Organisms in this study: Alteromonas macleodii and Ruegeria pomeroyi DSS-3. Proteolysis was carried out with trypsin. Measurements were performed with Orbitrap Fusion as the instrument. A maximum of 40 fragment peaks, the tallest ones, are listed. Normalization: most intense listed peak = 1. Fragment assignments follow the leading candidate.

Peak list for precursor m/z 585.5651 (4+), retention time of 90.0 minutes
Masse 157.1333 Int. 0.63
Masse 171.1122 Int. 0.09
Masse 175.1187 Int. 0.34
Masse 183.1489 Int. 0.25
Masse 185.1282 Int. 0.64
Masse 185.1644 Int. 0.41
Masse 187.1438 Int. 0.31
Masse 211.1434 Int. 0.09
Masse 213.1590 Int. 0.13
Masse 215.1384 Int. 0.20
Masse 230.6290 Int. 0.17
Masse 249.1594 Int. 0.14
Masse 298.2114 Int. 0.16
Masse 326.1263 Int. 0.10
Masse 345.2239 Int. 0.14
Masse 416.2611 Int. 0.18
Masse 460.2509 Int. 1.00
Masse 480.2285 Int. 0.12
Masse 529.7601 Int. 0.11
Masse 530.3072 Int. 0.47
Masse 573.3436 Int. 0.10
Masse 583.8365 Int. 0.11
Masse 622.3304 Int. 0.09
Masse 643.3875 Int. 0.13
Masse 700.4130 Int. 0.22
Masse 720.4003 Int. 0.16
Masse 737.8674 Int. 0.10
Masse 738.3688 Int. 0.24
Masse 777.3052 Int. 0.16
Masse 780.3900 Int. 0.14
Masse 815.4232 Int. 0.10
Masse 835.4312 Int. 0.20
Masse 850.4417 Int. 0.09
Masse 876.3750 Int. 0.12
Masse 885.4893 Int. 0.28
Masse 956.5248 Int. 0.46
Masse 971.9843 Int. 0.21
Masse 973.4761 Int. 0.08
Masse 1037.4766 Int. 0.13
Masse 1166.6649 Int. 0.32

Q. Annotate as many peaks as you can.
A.
| m/z | ion |
|---|---|
| 157.1333 | a2 |
| 171.1122 | int(GL) |
| 175.1187 | y1 |
| 183.1489 | int(PI-CO) |
| 185.1282 | b2 |
| 185.1644 | int(LV-CO) |
| 211.1434 | int(PI) |
| 213.1590 | int(LV) |
| 298.2114 | b3 |
| 326.1263 | int(HGM) |
| 345.2239 | y3 |
| 416.2611 | y4 |
| 530.3072 | y5 |
| 583.8365 | y12²⁺ |
| 643.3875 | y6 |
| 700.4130 | y7 |
| 850.4417 | y17²⁺ |
| 885.4893 | y9 |
| 956.5248 | y10 |
| 971.9843 | y20²⁺ |
| 1166.6649 | y12 |

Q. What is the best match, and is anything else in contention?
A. LALVGDAAHGMHPIAGQGLNAGLR
Confidence: very high
Another precursor seems to contribute: IKESDYSVDFLPSTR [z=3] - y4 460.2509, y6 720.4003, y7 835.4312, b9 1037.4766